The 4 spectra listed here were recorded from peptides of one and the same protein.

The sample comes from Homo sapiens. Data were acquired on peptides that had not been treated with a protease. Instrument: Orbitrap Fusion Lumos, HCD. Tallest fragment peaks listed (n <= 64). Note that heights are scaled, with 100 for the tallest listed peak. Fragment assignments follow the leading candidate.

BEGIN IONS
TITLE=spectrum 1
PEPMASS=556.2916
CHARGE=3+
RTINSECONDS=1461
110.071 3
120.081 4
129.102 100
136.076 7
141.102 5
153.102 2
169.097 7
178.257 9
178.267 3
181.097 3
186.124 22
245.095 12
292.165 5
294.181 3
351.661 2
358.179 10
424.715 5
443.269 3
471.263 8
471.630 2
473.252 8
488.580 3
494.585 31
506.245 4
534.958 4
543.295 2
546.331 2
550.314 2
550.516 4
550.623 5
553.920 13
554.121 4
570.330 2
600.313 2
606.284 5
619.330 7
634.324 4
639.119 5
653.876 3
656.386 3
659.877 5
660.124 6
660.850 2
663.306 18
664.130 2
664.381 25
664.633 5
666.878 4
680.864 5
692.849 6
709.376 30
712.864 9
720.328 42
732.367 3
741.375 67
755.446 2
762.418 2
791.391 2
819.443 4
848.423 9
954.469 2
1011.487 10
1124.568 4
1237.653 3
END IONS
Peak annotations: {"741.375": "y14^2", "720.328": "y8", "494.585": "y14^3", "709.376": "y14-CH4SO^2", "186.124": "b2", "663.306": "y7", "358.179": "internal PM(ox)I", "1011.487": "y10", "848.423": "y9", "471.263": "internal PM(ox)II", "169.097": "b2-NH3", "136.076": "imm. Y", "619.330": "y12^2", "692.849": "y13^2", "424.715": "y9^2", "606.284": "y6", "634.324": "internal PM(ox)IIY", "819.443": "b7", "1124.568": "y11", "534.958": "precursor-CH4SO^3", "506.245": "y10^2", "656.386": "b6", "1237.653": "y12", "732.367": "y14-H2O^2", "660.850": "y13-CH4SO^2", "351.661": "y8-H2O^2", "543.295": "b5", "762.418": "internal PM(ox)IIYK", "755.446": "b7-CH4SO"}
Best match: GKPM(ox)IIYKGGTSREGG (99%)

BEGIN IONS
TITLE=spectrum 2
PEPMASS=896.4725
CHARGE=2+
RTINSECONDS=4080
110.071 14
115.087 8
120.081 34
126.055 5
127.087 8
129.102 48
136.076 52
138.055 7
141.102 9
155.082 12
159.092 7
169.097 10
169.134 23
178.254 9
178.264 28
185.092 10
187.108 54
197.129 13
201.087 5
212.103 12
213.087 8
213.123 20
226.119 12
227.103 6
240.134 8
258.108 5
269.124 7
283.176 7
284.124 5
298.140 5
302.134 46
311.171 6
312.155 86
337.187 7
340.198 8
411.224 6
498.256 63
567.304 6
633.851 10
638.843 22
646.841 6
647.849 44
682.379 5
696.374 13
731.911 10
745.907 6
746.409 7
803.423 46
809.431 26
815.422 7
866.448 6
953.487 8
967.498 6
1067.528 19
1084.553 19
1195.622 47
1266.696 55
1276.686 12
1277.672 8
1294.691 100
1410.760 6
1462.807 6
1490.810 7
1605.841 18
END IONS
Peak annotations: {"1294.691": "b11", "312.155": "internal PVD", "498.256": "y5", "1266.696": "a11", "187.108": "y2", "1195.622": "b10", "803.423": "b14^2", "302.134": "y3", "647.849": "b11^2", "809.431": "b6", "638.843": "b11-H2O^2", "1067.528": "b9", "1605.841": "b14", "197.129": "a2", "696.374": "b12^2", "1276.686": "b11-H2O", "169.097": "y2-H2O", "185.092": "internal DP-CO", "1277.672": "b11-NH3", "213.087": "internal DP", "953.487": "b8", "159.092": "imm. W", "1490.810": "b13", "746.409": "b13^2 isotope", "411.224": "internal VPVD", "866.448": "b7", "745.907": "b13^2", "1462.807": "a13", "567.304": "b4", "284.124": "y3-H2O"}
Best match: (pyro)-QIWRIEGSNKVPVDPA (99%)

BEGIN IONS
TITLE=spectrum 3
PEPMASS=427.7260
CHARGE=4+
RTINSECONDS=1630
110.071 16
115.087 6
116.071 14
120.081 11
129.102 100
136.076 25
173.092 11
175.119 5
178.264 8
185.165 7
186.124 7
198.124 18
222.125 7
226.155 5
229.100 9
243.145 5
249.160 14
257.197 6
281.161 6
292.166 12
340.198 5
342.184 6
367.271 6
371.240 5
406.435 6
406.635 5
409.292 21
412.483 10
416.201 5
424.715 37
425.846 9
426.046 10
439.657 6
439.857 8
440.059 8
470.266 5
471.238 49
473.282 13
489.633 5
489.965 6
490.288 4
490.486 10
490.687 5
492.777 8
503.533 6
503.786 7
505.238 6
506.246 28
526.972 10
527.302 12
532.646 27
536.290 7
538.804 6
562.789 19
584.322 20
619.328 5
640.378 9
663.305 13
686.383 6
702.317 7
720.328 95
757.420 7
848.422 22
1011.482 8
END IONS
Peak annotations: {"720.328": "y8", "471.238": "b5", "424.715": "y9^2", "506.246": "y10^2", "136.076": "imm. Y", "848.422": "y9", "584.322": "b6", "562.789": "y11^2", "663.305": "y7", "292.166": "internal YK", "229.100": "internal PM", "1011.482": "y10", "702.317": "y8-H2O", "186.124": "internal GK", "342.184": "internal PMI", "505.238": "y5", "619.328": "y12^2", "243.145": "b3", "226.155": "internal KP", "340.198": "b4", "416.201": "y9-NH3^2"}
Best match: GGKPMIIYKGGTSREGG (99%)

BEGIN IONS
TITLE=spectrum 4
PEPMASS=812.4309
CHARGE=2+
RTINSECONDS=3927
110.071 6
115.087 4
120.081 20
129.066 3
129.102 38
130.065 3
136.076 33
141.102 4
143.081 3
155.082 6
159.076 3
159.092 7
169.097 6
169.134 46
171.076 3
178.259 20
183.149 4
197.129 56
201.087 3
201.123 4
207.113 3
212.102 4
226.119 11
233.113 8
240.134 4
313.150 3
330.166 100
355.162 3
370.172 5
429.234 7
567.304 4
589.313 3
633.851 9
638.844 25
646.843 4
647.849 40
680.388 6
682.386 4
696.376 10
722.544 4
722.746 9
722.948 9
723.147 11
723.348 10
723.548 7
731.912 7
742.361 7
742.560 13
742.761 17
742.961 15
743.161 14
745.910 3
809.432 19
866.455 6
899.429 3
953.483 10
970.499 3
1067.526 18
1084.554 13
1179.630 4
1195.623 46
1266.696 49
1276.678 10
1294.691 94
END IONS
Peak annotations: {"330.166": "y3", "1294.691": "b11", "197.129": "a2", "1266.696": "a11", "1195.623": "b10", "647.849": "b11^2", "638.844": "b11-H2O^2", "809.432": "b6", "1067.526": "b9", "1276.678": "b11-H2O", "696.376": "b12^2", "953.483": "b8", "233.113": "y2", "429.234": "y4", "159.092": "imm. W", "866.455": "b7", "680.388": "b5", "567.304": "b4", "745.910": "b13^2", "207.113": "b2-H2O", "589.313": "b10-H2O^2"}
Best match: (pyro)-QIWRIEGSNKVPVD (99%)

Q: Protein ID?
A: Gelsolin (GSN, P06396).

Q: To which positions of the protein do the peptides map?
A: QIWRIEGSNKVPVD (448-461), QIWRIEGSNKVPVDPA (448-463), GGKPMIIYKGGTSREGG (540-556), GKPMIIYKGGTSREGG (541-556).

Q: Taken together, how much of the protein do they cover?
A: 33 of the 782 residues, or 4%.